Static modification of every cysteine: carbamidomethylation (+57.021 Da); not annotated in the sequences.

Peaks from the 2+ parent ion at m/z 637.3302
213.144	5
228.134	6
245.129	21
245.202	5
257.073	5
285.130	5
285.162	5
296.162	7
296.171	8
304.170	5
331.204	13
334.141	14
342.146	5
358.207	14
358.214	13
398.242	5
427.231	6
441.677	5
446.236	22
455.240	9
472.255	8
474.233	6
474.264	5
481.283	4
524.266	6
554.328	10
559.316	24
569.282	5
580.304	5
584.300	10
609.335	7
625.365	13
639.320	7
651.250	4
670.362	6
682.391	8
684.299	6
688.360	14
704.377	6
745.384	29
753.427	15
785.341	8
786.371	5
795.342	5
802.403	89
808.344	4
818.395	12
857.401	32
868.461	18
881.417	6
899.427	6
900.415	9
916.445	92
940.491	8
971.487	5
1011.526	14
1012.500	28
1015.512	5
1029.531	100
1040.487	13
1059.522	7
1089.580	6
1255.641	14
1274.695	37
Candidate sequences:
1. MLLNGGELDGVR | 99%
Mods: none
Molecular formula: C53H92N16O18S
Backbone bonds with an ion: 8 of 11
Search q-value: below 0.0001
Neutral mass: 1272.646 Da
Fragment annotation: int(LN) (228.134) | b2 (245.129) | y3 (331.204) | b3 (358.214) | y4 (446.236) | b4-NH3 (455.240) | b4 (472.255) | y5 (559.316) | b6-NH3 (569.282) | y6-H2O (670.362) | y6 (688.360) | y7 (745.384) | y8 (802.403) | y9-NH3 (899.427) | y9 (916.445) | y10-H2O (1011.526) | y10-NH3 (1012.500) | y10 (1029.531)

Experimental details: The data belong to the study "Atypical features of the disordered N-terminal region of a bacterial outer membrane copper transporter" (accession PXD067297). Organism: Caulobacter vibrioides NA1000. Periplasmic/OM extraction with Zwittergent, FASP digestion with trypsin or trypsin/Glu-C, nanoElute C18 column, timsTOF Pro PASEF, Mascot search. The sample: strain: NA1000; medium: PYE. Proteolytic enzyme: trypsin. The experiment used timsTOF Pro as its mass spectrometer.